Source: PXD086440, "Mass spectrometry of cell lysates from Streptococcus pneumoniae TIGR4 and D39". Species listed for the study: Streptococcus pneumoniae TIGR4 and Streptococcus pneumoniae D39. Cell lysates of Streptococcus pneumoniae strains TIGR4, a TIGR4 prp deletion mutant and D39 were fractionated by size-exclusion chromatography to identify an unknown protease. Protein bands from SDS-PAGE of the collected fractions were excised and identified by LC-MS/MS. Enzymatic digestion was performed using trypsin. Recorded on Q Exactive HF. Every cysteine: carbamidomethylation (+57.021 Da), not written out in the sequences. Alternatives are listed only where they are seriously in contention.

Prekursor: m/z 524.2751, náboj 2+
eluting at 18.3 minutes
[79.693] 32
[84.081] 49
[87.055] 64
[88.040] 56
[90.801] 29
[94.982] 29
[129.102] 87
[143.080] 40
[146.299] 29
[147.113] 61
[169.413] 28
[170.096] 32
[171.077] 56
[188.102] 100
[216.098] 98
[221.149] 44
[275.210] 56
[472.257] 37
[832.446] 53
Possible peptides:
- NTNTNVEKK: good
PTMs: none | Molecular formula: C42H74N14O17 | Monoisotopic mass: 1046.5356 Da | Matched intensity: 58% | Backbone bonds with an ion: 3 of 8 | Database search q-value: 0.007 | Precursor neutral mass: 1046.536 Da | Order not fixed by the main ion series: N1-T2, N3-E7
Assignments: {"imm K-17": 84.081, "a1": 87.055, "y1-18": 129.102, "y1": 147.113, "a2": 188.102, "b2": 216.098, "y2": 275.210, "y7": 832.446}